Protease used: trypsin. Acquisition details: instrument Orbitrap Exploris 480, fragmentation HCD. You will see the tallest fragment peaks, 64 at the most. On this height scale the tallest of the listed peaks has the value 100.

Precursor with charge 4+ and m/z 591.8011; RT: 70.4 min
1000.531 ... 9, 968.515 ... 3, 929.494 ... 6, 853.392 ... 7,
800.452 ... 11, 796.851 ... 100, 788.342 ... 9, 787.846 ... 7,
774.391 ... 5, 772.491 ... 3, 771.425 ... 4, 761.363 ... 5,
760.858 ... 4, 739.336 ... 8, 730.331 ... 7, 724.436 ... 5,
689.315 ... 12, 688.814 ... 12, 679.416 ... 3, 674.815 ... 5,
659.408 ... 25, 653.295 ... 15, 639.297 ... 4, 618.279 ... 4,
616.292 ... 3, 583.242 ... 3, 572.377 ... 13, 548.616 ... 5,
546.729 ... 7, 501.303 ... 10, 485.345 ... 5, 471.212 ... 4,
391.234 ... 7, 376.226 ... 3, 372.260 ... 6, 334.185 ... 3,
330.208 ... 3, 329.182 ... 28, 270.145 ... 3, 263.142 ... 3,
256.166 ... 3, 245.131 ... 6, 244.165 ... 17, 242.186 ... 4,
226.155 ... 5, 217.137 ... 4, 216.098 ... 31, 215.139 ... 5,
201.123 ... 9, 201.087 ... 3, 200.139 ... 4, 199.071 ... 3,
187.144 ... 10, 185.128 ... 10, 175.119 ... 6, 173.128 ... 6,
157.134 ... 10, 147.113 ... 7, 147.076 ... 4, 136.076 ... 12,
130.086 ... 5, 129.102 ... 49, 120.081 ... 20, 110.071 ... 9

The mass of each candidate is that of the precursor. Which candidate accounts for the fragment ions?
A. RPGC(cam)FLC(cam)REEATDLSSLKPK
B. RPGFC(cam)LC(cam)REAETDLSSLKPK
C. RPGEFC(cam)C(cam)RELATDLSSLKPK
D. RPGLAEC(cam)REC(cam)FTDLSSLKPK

A.

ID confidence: very strong, 99%
Identified fragments: {"147.113": "y1", "244.165": "y2", "372.260": "y3", "485.345": "y4", "572.377": "y5", "659.408": "y6", "330.208": "y6^2+", "772.491": "y7", "471.212": "b4", "618.279": "b5", "653.295": "b10^2+", "688.814": "b11^2+", "739.336": "b12^2+", "796.851": "b13^2+", "853.392": "b14^2+", "129.102": "y1-H2O", "130.086": "y1-NH3", "226.155": "y2-H2O", "730.331": "b12-H2O^2+", "787.846": "b13-H2O^2+", "788.342": "b13-NH3^2+", "173.128": "int(LS-CO)", "201.087": "int(EA)", "201.123": "int(LS)", "242.186": "int(LK)", "120.081": "F immonium", "689.315": "b11^2+ isotope"}